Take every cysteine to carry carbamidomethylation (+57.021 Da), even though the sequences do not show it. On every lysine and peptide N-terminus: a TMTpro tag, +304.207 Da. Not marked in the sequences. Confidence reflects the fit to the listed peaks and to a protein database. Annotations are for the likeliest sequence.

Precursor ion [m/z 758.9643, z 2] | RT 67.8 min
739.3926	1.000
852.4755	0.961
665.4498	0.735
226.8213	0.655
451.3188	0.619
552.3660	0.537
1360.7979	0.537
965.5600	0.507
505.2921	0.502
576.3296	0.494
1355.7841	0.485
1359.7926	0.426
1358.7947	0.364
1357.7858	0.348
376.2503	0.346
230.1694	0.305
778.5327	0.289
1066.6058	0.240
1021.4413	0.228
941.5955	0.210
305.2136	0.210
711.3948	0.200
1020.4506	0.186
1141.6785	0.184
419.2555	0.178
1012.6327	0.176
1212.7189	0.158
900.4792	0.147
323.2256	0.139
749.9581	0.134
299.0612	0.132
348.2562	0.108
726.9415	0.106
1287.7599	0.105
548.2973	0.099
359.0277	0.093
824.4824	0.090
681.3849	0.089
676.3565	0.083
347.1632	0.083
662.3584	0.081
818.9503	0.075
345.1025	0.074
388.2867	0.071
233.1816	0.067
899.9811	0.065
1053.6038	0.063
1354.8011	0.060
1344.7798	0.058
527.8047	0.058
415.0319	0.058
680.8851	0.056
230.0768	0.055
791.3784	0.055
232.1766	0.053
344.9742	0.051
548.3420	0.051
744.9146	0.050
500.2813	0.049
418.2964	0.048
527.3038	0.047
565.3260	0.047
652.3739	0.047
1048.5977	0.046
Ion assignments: 451.3188 [y1 +K] | 552.3660 [y2 +T] | 665.4498 [y3 +L] | 778.5327 [y4 +I] | 941.5955 [y5 +Y] | 1012.6327 [y6 +A] | 1141.6785 [y7 +E] | 376.2503 [b1 +A] | 505.2921 [b2 +E] | 576.3296 [b3 +A] | 739.3926 [b4 +Y] | 852.4755 [b5 +I] | 965.5600 [b6 +L] | 1066.6058 [b7 +T] | 1048.5977 [b7-H2O] | 348.2562 [a1] | 711.3948 [a4] | 824.4824 [a5] | 749.9581 [p-H2O^2] | 305.2136 [intact tag]
Best hit: AEAYILTK
Confidence: 0.99
Chemical formula: C58[13C]14H119N11[15N]4O19
Monoisotopic mass: 1515.9158 Da
Error: -1.1 ppm
Protein: Elongation factor Tu (tuf, Q6MJ00)
Protein positions: 309-316
Protein's organism: Bdellovibrio bacteriovorus

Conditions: Sample: Bdellovibrio bacteriovorus HD100. Recorded for this sample: strain: HD100 and K-12 MG1655; material: cell pellet; genotype: wild type; medium: Ca/HEPES buffer. The protease here was trypsin. Tandem mass spectra were obtained on Orbitrap Fusion Lumos.